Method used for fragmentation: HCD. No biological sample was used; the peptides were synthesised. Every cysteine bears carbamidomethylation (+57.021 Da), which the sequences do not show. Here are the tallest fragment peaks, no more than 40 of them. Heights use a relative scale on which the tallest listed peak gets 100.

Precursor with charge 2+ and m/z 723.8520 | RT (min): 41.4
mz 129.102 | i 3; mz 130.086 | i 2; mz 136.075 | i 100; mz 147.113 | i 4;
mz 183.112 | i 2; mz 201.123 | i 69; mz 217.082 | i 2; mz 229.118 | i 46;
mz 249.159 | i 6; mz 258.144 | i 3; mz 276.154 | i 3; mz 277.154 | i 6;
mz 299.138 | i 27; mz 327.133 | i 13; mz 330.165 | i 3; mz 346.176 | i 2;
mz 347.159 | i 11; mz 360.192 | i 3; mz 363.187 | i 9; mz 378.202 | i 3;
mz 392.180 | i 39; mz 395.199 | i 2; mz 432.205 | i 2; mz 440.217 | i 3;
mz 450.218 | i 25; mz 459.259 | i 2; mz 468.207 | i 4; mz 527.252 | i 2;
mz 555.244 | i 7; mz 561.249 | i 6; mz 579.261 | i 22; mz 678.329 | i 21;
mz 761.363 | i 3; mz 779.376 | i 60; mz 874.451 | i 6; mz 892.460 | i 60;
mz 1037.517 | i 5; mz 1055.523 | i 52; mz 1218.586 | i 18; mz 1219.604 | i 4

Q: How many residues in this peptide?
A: Its length is 12 residues.

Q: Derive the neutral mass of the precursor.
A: The value is 1445.689 Da, the product of (m/z − 1.00728) and 2.

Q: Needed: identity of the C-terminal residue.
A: Lysine, i.e. K.

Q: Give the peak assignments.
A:
147.113	y1
276.154	y2
363.187	y3
450.218	y4
579.261	y5
678.329	y6
779.376	y7
892.460	y8
1055.523	y9
1218.586	y10
229.118	b2
392.180	b3
555.244	b4
129.102	y1-H2O
130.086	y1-NH3
258.144	y2-H2O
432.205	y4-H2O
561.249	y5-H2O
761.363	y7-H2O
874.451	y8-H2O
1037.517	y9-H2O
201.123	a2
527.252	a4
217.082	internal-ES
249.159	internal-LY-CO
277.154	internal-LY
299.138	internal-YY-CO
327.133	internal-YY
330.165	internal-TVE
360.192	internal-YLT-H2O
378.202	internal-YLT
440.217	internal-LYY
136.075	Imm-Y

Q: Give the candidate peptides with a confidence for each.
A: DLYYLTVESSEK - very strong

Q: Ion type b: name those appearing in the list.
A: b2, b3 and b4.

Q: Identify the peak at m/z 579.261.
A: The peak at m/z 579.261 is assigned to y5, which represents the last 5 residues (ESSEK), charge 1+.

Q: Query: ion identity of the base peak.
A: The peak at m/z 136.075 is the ion Imm-Y, which here means the immonium ion of tyrosine.

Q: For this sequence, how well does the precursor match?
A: Taking 723.8536 as the calculated m/z, the error equals -2.2 ppm.